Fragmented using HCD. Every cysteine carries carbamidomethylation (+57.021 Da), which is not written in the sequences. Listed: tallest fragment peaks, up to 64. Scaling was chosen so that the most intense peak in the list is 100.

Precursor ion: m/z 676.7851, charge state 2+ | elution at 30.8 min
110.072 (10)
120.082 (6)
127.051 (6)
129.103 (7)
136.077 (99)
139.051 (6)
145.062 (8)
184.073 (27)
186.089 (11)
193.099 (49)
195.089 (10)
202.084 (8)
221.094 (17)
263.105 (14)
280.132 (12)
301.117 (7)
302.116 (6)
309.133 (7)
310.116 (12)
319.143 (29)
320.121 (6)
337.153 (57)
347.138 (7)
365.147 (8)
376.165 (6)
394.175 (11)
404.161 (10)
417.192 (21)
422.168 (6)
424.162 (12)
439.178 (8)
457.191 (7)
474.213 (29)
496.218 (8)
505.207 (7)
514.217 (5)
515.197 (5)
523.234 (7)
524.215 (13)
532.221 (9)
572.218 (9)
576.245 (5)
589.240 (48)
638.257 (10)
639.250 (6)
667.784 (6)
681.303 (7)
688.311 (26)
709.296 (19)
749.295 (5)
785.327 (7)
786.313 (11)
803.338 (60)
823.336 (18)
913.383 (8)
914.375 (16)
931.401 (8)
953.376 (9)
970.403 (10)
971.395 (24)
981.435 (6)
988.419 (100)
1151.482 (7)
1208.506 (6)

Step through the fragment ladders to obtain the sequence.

A neutral mass of 1351.556 Da follows from the precursor at m/z 676.7851 with charge 2+.

Here is the y series, read from the C-terminus and starting from water plus a proton (19.018):
y2 280.132: +261.114 = tentatively F + N, order unknown
y3 417.192: +137.060 = H
y4 474.213: +57.021 = G
y5 589.240: +115.027 = D
y6 688.311: +99.071 = V
y7 803.338: +115.027 = D
y8 931.401: +128.063 = Q
y9 988.419: +57.018 = G
y10 1151.482: +163.063 = Y
y11 1208.506: +57.024 = G
The whole peptide (MH+) lies 144.06 above the last y ion, matching tentatively G + S, order unknown

b fragments, read from the N-terminus, starting with one proton (1.007):
b2 145.062: +144.055 = tentatively G + S, order unknown
b3 202.084: +57.022 = G
b4 365.147: +163.063 = Y
b5 422.168: +57.021 = G

These singly charged ions give only part of the sequence: {144.055}GYGQDVDGH{261.114}.

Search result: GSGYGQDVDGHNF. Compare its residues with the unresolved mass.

144.055 Da is GS, whose residues add up to 144.053.
261.114 Da is NF, whose residues add up to 261.111.
Its calculated mass is 1351.543 Da, and the precursor gives 1351.556.

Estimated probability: 99%
Explained peaks: 280.132 is y2 +NF, 417.192 is y3 +H, 474.213 is y4 +G, 589.240 is y5 +D, 688.311 is y6 +V, 803.338 is y7 +D, 931.401 is y8 +Q, 988.419 is y9 +G, 1151.482 is y10 +Y, 576.245 is y10++, 1208.506 is y11 +G, 145.062 is b2 +GS, 202.084 is b3 +G, 365.147 is b4 +Y, 422.168 is b5 +G, 263.105 is y2-NH3, 457.191 is y4-NH3, 572.218 is y5-NH3, 785.327 is y7-H2O, 786.313 is y7-NH3, 913.383 is y8-H2O, 914.375 is y8-NH3, 970.403 is y9-H2O, 971.395 is y9-NH3, 127.051 is b2-H2O, 184.073 is b3-H2O, 347.138 is b4-H2O, 404.161 is b5-H2O, 532.221 is b6-H2O, 337.153 is a4, 394.175 is a5, 667.784 is precursor-H2O++, 186.089 is int. GQ, 193.099 is int. GY-CO, 195.089 is int. GH, 221.094 is int. GY, 301.117 is int. GQD, 309.133 is int. GHN, 310.116 is int. DGH, 424.162 is int. DGHN, 110.072 is H immonium, 120.082 is F immonium, 136.077 is Y immonium